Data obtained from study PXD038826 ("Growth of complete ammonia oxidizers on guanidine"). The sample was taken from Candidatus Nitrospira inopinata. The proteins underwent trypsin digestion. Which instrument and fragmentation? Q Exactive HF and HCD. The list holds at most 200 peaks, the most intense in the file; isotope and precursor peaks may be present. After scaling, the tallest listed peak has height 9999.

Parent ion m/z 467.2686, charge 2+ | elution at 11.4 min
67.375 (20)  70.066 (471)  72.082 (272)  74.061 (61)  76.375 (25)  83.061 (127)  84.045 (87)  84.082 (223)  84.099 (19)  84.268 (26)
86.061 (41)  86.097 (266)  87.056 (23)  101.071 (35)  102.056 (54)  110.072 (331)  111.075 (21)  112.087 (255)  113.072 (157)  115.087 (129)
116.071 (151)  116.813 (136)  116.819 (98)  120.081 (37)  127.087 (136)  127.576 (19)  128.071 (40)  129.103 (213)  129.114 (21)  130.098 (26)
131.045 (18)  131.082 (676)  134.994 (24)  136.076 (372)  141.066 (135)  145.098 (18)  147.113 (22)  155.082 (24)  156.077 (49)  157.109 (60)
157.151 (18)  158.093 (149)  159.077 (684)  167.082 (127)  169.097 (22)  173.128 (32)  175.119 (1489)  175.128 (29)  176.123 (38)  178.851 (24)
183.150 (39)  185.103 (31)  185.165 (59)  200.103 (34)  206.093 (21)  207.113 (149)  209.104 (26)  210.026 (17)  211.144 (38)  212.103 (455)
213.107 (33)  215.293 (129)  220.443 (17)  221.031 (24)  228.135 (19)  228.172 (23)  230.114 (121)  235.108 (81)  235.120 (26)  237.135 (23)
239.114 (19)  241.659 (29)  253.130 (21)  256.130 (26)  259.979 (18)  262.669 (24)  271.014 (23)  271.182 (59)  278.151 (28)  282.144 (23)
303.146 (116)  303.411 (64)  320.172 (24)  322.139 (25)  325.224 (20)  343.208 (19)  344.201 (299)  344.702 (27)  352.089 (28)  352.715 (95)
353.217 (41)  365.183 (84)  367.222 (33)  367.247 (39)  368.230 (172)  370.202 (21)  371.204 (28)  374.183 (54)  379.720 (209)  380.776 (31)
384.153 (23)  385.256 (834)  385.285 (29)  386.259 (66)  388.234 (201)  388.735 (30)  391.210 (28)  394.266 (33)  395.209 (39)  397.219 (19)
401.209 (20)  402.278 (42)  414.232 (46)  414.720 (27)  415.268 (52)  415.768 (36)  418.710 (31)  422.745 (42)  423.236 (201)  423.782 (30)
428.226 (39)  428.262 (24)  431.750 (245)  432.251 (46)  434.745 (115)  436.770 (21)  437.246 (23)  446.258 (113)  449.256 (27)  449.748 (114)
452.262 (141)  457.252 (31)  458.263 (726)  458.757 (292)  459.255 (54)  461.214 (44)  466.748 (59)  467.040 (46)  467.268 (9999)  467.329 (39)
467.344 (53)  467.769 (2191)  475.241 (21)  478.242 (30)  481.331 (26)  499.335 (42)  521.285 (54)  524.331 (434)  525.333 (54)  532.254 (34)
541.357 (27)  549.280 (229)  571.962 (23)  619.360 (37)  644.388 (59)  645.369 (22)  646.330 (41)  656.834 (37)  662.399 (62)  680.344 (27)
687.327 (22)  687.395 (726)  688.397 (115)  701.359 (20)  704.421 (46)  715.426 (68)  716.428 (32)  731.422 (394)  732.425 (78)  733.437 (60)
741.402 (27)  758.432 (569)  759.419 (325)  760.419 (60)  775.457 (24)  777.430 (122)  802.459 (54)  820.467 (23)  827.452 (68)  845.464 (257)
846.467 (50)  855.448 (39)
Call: ASAYRPLR
How sure: high, 99%
Elemental formula: C41H68N14O11
Calculated monoisotopic mass: 932.5192 Da
Precursor mass error: +3.7 ppm
Backbone bonds with an ion: 7 of 7
Observed mass: 932.523 Da
Peak identities: 175.119 = y1 | 385.256 = y3 | 541.357 = y4 | 271.182 = y4^2 | 704.421 = y5 | 352.715 = y5^2 | 775.457 = y6 | 388.234 = y6^2 | 431.750 = y7^2 | 159.077 = b2 | 230.114 = b3 | 549.280 = b5 | 646.330 = b6 | 759.419 = b7 | 157.109 = y1-18 | 158.093 = y1-17 | 367.247 = y3-18 | 368.230 = y3-17 | 524.331 = y4-17 | 262.669 = y4-17^2 | 687.395 = y5-17 | 344.201 = y5-17^2 | 758.432 = y6-17 | 379.720 = y6-17^2 | 845.464 = y7-17 | 422.745 = y7-18^2 | 423.236 = y7-17^2 | 141.066 = b2-18 | 212.103 = b3-18 | 532.254 = b5-17 | 741.402 = b7-18 | 371.204 = b7-18^2 | 131.082 = a2 | 521.285 = a5 | 731.422 = a7 | 458.263 = prec-18^2 | 458.757 = prec-17^2 | 467.268 = prec^2 | 183.150 = internal-PL-28 | 207.113 = internal-AY-28 | 211.144 = internal-PL | 235.108 = internal-AY | 320.172 = internal-YR | 322.139 = internal-SAY | 391.210 = internal-AYR | 478.242 = internal-SAYR | 70.066 = immonium P | 86.097 = immonium L/I | 112.087 = immonium R-17 | 129.114 = immonium R | 136.076 = immonium Y | 176.123 = y1 isotope | 213.107 = b3-18 isotope | 344.702 = y5-17^2 isotope | 353.217 = y5^2 isotope | 386.259 = y3 isotope | 388.735 = y6^2 isotope | 432.251 = y7^2 isotope | 459.255 = prec-17^2 isotope | 467.769 = prec^2 isotope | 525.333 = y4-17 isotope | 688.397 = y5-17 isotope | 732.425 = a7 isotope | 760.419 = b7 isotope | 846.467 = y7-17 isotope